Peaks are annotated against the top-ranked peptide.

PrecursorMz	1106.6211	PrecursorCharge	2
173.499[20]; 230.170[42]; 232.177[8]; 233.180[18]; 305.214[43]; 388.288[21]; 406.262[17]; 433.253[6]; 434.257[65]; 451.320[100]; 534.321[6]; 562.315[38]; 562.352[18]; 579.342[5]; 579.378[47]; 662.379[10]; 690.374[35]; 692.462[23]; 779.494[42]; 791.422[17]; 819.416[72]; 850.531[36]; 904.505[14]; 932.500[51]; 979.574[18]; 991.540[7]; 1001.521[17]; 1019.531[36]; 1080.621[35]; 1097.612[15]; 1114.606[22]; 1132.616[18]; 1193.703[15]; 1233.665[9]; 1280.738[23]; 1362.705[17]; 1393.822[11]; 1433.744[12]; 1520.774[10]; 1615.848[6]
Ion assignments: [(451.320, "y1 +K[+304.2071]"), (579.378, "y2 +Q"), (692.462, "y3 +L"), (779.494, "y4 +S"), (850.531, "y5 +A"), (979.574, "y6 +E"), (1080.621, "y7 +T"), (1193.703, "y8 +L"), (1280.738, "y9 +S"), (1393.822, "y10 +L"), (434.257, "b1 +[+304.2071]-E"), (562.315, "b2 +Q"), (690.374, "b3 +Q"), (819.416, "b4 +E"), (932.500, "b5 +L"), (1019.531, "b6 +S"), (1132.616, "b7 +L"), (1233.665, "b8 +T"), (1362.705, "b9 +E"), (1433.744, "b10 +A"), (1520.774, "b11 +S"), (562.352, "y2-NH3"), (1001.521, "b6-H2O"), (1114.606, "b7-H2O"), (1615.848, "b12-H2O"), (406.262, "a1"), (534.321, "a2"), (662.379, "a3"), (791.422, "a4"), (904.505, "a5"), (991.540, "a6"), (1097.612, "parent-H2O²⁺"), (305.214, "whole tag")]
Ranking:
1. [+304.2071]-EQQELSLTEASLQK[+304.2071]: 99%
Molecular formula: C83[13C]14H164N20[15N]4O33
Monoisotopic mass: 2211.2244 Da
Organism: Rattus norvegicus
Neutral mass: 2211.228 Da

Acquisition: The biological material was derived from Rattus norvegicus. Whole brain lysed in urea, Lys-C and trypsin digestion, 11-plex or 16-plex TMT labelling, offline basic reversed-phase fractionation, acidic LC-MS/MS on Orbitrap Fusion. Sample details: material: whole brain. The digest was prepared with trypsin. Run on Orbitrap Fusion, fragmented with HCD.